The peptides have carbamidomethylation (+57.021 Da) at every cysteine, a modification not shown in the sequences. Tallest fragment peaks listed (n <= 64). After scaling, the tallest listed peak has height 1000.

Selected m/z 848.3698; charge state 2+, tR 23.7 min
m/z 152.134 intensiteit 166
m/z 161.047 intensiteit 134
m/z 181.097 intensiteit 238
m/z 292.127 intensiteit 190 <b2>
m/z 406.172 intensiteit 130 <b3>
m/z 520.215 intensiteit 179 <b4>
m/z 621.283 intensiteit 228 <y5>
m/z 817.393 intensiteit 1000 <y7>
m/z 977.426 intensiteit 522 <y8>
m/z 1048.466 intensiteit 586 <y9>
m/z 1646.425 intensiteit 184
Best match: YQNNQACPVCQGTR (prob. 99%)
PTMs: only the fixed ones
Formula: C67H106N24O24S2
Calculated monoisotopic mass: 1694.7253 Da
Precursor mass error: -0.2 ppm
Protein: UvrABC system protein A (uvrA1, Q1LRM7)
Species: Cupriavidus metallidurans

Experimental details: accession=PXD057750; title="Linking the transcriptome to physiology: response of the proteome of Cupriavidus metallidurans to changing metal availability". Origin (species): Cupriavidus metallidurans CH34. Sample details: medium: Tris-buffered mineral salt medium with sodium gluconate. Digestion: trypsin. Precursors were fragmented using HCD; instrument: Orbitrap Exploris 480.